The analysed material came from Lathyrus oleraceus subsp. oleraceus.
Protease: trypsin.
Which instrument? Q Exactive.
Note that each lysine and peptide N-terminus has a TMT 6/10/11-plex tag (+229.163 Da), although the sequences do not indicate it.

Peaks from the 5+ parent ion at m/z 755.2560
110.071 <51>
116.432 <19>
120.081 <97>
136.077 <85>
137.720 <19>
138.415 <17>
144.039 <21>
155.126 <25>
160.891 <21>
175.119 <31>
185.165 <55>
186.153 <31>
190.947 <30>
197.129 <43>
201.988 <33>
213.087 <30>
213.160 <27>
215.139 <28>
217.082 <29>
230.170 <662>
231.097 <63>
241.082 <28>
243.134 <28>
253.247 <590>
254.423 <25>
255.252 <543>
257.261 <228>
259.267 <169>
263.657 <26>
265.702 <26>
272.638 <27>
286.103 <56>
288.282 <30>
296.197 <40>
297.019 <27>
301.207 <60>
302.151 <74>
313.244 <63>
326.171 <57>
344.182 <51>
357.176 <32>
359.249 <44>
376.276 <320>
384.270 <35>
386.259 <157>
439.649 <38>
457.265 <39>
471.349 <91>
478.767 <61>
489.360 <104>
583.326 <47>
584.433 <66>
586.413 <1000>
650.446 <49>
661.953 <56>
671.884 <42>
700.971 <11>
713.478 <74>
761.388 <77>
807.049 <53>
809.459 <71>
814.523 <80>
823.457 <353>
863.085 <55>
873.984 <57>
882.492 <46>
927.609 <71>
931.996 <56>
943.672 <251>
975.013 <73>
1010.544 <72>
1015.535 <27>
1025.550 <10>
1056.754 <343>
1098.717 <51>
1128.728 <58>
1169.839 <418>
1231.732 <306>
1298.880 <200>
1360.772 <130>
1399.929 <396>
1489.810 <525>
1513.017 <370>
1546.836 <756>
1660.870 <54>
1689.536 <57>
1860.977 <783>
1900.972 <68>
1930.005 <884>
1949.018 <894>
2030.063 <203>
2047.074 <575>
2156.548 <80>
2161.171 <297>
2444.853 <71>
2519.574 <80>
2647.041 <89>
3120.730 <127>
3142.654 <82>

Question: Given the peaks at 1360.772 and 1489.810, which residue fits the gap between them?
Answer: The gap comes to 129.038. The residue that fits is glutamate (E), residue mass 129.043.

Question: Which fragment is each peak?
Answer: y1 +K = 376.28 | y2 +L = 489.36 | y3 +P = 586.41 | y4 +K = 943.67 | y5 +L = 1056.75 | y6 +L = 1169.84 | y7 +E = 1298.88 | y8 +T = 1399.93 | y9 +L = 1513.02 | y11^2 +LV = 863.09 | b1 +A = 301.21 | b5 = 761.39 | b7 +LK = 1231.73 | b8 +E = 1360.77 | b9 +E = 1489.81 | b10 +G = 1546.84 | b11^2 +V = 823.46 | b12^2 +T = 873.98 | b14 +DS = 1949.02 | b14^2 = 975.01 | b16 +VL = 2161.17 | y1-17 = 359.25 | y2-18 = 471.35 | b8-18^2 = 671.88 | b15-18 = 2030.06 | b15-18^2 = 1015.54 | internal VL-28 = 185.17 | internal LT-18 = 197.13 | internal TE-18 = 213.09 | internal VL = 213.16 | internal LT = 215.14 | internal TD = 217.08 | internal TE = 231.10 | internal EL = 243.13 | internal LTE-18 = 326.17 | internal LTE = 344.18 | internal LTEL = 457.27 | internal LLK = 584.43 | internal ELLK = 713.48 | intact tag = 230.17

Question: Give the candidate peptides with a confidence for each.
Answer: ATTEELKEEGVTDSVLVLTELLKPLK (prob. 99%)

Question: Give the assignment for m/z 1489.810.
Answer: For m/z 1489.810, the assignment is b9: the first 9 residues (ATTEELKEE), charge 1+.

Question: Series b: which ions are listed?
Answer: b1, b5, b7, b8, b9, b10, b11, b12, b14 and b16.

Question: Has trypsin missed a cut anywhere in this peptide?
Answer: 1 altogether: after K7.

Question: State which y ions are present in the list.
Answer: y1, y2, y3, y4, y5, y6, y7, y8, y9 and y11.